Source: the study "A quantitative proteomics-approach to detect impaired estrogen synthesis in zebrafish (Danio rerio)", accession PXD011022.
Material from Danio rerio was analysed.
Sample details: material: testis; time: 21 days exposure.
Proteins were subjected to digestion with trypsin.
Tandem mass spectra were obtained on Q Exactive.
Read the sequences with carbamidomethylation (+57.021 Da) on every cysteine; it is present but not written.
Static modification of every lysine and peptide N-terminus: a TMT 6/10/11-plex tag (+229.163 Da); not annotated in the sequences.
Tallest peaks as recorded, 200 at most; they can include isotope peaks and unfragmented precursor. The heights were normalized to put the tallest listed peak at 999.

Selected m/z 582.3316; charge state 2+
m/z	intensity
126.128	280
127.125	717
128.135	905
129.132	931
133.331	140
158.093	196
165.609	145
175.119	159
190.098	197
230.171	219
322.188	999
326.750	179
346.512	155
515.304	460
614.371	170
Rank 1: IGDVIDFR
P(correct): 0.99
Next best: n/a
Modifications: only the fixed ones
Elemental formula: C50[13C]4H87N12[15N]O15
Theoretical neutral mass: 1162.6549 Da
Precursor mass error: -5.4 ppm
Explained intensity: 86%
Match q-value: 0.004
Measured neutral mass: 1162.649 Da
Annotated peaks: tag reporter = 126.128, tag reporter = 127.125, tag reporter = 128.135, tag reporter = 129.132, y1-NH3 = 158.093, y1 = 175.119, cleaved tag = 230.171, y2 = 322.188, b3 = 515.304, b4 = 614.371